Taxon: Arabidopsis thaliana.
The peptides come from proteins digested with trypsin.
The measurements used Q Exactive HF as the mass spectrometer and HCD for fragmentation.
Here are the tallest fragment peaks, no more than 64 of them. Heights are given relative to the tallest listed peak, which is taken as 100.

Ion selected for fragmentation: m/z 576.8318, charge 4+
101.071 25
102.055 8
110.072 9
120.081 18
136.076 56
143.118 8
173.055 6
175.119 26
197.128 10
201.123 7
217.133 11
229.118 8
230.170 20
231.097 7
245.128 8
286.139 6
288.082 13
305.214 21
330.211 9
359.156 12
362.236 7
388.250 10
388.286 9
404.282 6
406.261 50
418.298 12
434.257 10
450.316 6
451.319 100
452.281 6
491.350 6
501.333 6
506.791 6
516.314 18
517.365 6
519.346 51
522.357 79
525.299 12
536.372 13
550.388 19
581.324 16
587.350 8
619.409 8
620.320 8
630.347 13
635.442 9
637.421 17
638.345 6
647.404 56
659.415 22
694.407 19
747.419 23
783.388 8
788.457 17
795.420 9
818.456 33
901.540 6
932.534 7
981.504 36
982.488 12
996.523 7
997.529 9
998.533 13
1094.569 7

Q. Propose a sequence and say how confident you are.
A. (tmtpro)-TLQIDGITEQIEHAK(tmtpro)
Probability: 0.99

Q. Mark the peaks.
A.
- 451.319: y1
- 522.357: y2
- 659.415: y3
- 330.211: y3(2+)
- 788.457: y4
- 901.540: y5
- 630.347: y8(2+)
- 406.261: b1
- 519.346: b2
- 647.404: b3
- 932.534: b6
- 506.791: y6-NH3(2+)
- 501.333: b2-H2O
- 491.350: a2
- 619.409: a3
- 173.055: int(DG)
- 201.123: int(ID-CO)
- 229.118: int(ID)
- 231.097: int(TE)
- 286.139: int(IDG)
- 359.156: int(TEQ)
- 101.071: Imm-Q
- 102.055: Imm-E
- 110.072: Imm-H
- 305.214: tag ion

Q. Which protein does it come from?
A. (thale cress) hypothetical protein (AT9943_LOCUS7709, A0A7G2EB68), residues 276 to 290; number of other genes with the same peptide: 3.

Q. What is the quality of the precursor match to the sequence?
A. m/z calculated: 576.8318. Resulting error: 0.0 ppm.